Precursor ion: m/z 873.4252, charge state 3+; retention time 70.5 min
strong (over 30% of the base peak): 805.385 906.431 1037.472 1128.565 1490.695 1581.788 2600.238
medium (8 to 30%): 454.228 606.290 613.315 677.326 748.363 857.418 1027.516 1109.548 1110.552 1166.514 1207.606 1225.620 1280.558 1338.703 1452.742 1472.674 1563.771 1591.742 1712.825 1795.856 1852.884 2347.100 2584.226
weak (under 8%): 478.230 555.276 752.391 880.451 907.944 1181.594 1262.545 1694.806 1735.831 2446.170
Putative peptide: ATVTELHQFTPLNEMTGAAQMEAK
ID confidence: 99%
PTMs: none | Intensity explained: 90% | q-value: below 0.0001 | Measured neutral mass: 2617.254 Da | Order not shown by the fragments: A1-T2, T4-H7, M21-K24
Ions assigned: {"int. PLNE": 454.228, "y4": 478.230, "y5": 606.290, "b11 2+": 613.315, "y6": 677.326, "y7": 748.363, "b7": 752.391, "y8": 805.385, "b8": 880.451, "y9": 906.431, "b9": 1027.516, "y10": 1037.472, "b10-H2O": 1110.552, "b10": 1128.565, "y11": 1166.514, "b11-H2O": 1207.606, "b11": 1225.620, "y12-H2O": 1262.545, "y12": 1280.558, "b12": 1338.703, "b13": 1452.742, "y14-H2O": 1472.674, "y14": 1490.695, "b14-H2O": 1563.771, "b14": 1581.788, "y15": 1591.742, "b15-H2O": 1694.806, "b15": 1712.825, "b16-H2O": 1795.856, "b17-H2O": 1852.884, "y21": 2347.100, "y22": 2446.170}

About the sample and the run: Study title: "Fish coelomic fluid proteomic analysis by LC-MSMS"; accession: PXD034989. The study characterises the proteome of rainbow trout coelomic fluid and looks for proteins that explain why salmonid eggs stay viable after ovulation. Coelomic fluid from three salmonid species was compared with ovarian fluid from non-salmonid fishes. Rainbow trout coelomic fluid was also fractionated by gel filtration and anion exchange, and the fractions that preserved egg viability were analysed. Enzymatic digestion was performed using trypsin. MS instrument: timsTOF Pro.